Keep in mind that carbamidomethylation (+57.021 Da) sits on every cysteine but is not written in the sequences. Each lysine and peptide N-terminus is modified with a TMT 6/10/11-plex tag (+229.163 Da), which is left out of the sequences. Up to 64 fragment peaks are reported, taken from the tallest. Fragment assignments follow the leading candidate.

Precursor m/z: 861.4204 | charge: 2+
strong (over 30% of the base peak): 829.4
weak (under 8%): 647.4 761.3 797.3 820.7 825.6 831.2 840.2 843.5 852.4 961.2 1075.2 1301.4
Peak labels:
precursor-H2O++ 852.4
Best match: SSENNSLNPEVM(+15.99)R 90%
Modified residues: oxidation on M12
Monoisotopic mass: 1720.8253 Da
Share of listed intensity explained: 3%
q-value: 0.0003
Protein match: Chromodomain Y-like protein (CDYL, Q9Y232)
Residues: 361-373
Measured neutral mass: 1720.826 Da

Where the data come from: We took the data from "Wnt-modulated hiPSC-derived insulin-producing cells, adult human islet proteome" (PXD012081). The sample is from Homo sapiens. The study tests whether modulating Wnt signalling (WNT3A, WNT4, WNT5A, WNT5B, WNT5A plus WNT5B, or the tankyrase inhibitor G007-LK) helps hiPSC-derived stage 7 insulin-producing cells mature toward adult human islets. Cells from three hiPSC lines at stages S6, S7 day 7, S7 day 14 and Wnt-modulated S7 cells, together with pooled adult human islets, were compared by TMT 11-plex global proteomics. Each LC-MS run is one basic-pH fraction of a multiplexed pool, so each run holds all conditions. Conditions of this sample: run type: fraction series; material: hiPSC-derived pancreatic endocrine cells and adult pancreatic islets (mixed in TMT pool); extract: basic pH reversed-phase peptide fraction. Protein digestion was performed with trypsin. Acquired on Orbitrap Fusion with CID. Fragment m/z values are accurate only to about 0.5.